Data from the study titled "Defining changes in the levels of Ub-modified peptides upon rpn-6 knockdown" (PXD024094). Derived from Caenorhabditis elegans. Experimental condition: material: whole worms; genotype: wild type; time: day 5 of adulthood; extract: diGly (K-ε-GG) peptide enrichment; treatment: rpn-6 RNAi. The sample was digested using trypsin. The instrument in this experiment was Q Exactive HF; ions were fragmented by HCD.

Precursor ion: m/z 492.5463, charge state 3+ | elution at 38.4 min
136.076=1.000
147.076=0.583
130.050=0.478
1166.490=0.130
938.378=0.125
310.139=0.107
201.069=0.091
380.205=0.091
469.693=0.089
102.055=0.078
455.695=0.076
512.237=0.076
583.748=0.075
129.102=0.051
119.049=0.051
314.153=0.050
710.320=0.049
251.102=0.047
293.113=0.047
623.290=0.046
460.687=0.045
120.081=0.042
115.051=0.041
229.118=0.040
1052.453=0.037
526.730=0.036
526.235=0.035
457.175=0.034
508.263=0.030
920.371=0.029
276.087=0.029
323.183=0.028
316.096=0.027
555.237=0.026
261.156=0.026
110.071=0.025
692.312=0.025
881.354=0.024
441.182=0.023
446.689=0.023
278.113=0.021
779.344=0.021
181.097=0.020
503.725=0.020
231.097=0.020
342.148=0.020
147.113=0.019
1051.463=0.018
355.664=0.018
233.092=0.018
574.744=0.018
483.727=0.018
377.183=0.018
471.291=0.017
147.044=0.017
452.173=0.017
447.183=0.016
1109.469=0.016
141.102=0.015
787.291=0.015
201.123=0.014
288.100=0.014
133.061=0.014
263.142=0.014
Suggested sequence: K(gg)HQDSC(nem)LDYQ
Probability correct: 99%
Formula: C61H90N18O23S; Bond coverage: 8 of 9; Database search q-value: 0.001; Protein match: Paramyosin (unc-15, P10567); Taxon: Caenorhabditis elegans; Termini: one end was not made by the enzyme; Residues whose order the peaks leave open: K1-H2
Peak assignments: 110.071 immonium H | 130.050 y1-NH3 | 136.076 immonium Y | 147.076 y1 | 201.123 internal LD-CO | 229.118 internal LD | 288.100 internal SC(nem)-CO | 293.113 y2-NH3 | 310.139 y2 | 314.153 internal C(nem)L-CO | 316.096 internal SC(nem) | 342.148 internal C(nem)L | 355.664 b5^2 | 380.205 b2 | 457.175 internal C(nem)LD | 460.687 b6-H2O^2 | 469.693 b6^2 | 508.263 b3 | 526.235 b7^2 | 574.744 b8-H2O^2 | 583.748 b8^2 | 623.290 b4 | 692.312 b5-H2O | 710.320 b5 | 920.371 b6-H2O | 938.378 b6 | 1051.463 b7 | 1166.490 b8